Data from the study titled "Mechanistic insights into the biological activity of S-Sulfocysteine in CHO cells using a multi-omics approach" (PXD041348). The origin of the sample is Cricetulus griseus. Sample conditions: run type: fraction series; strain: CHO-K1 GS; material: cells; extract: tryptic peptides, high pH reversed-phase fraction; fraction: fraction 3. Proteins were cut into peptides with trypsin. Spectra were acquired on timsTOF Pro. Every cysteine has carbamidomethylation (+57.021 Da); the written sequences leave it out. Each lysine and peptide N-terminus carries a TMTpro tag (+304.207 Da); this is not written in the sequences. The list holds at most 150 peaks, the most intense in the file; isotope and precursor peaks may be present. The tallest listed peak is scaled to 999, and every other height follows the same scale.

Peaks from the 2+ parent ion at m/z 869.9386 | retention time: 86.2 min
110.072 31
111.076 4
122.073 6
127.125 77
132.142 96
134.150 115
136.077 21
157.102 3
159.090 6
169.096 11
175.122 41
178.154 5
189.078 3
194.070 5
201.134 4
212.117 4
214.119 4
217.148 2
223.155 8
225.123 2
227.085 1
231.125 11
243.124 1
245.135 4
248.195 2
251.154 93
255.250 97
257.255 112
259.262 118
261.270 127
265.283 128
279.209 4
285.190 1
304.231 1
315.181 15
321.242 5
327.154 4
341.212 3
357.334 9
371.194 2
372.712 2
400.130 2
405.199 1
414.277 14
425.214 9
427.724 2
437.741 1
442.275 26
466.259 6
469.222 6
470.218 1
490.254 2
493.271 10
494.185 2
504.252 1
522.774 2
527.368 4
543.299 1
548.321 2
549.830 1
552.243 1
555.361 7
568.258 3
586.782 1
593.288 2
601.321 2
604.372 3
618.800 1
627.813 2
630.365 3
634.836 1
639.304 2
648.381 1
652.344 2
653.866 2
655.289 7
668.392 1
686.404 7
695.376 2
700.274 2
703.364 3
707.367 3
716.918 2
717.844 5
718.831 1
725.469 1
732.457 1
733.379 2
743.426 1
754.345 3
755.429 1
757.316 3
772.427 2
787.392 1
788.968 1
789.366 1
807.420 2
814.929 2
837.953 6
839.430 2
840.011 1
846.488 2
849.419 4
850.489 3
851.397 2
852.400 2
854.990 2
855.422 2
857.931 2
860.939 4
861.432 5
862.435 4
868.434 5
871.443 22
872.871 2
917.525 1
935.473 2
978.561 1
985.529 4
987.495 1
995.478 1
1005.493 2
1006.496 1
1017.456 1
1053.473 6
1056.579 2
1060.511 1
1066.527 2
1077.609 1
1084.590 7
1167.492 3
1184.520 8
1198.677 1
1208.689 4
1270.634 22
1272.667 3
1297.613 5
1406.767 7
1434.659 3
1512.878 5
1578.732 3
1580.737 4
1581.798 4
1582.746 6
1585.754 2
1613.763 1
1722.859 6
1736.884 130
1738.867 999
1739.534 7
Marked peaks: 175.122 -> y1 +R; 469.222 -> y3 +YM; 655.289 -> y5 +AD; 754.345 -> y6 +V; 1053.473 -> y9 +GQN; 1184.520 -> y10 +M; 1297.613 -> y11 +I; 442.275 -> b1 +H; 555.361 -> b2 +I; 686.404 -> b3 +M; 743.426 -> b4 +G; 985.529 -> b6 +QN; 493.271 -> b6^2; 1084.590 -> b7 +V; 1270.634 -> b9 +AD; 1167.492 -> y10-NH3; 668.392 -> b3-H2O; 414.277 -> a1; 527.368 -> a2; 860.939 -> precursor-H2O^2; 1738.867 -> precursor; 110.072 -> H immonium; 136.077 -> Y immonium; 127.125 -> reporter; 132.142 -> reporter; 134.150 -> reporter; 111.076 -> H immonium iso1
First choice: HIMGQNVADYMR (good, 90%)
Modifications: only the fixed ones
Formula: C68[13C]7H120N20[15N]2O21S2
Mass error: +0.6 ppm
Backbone bonds with an ion: 8 of 11
Observed mass: 1737.863 Da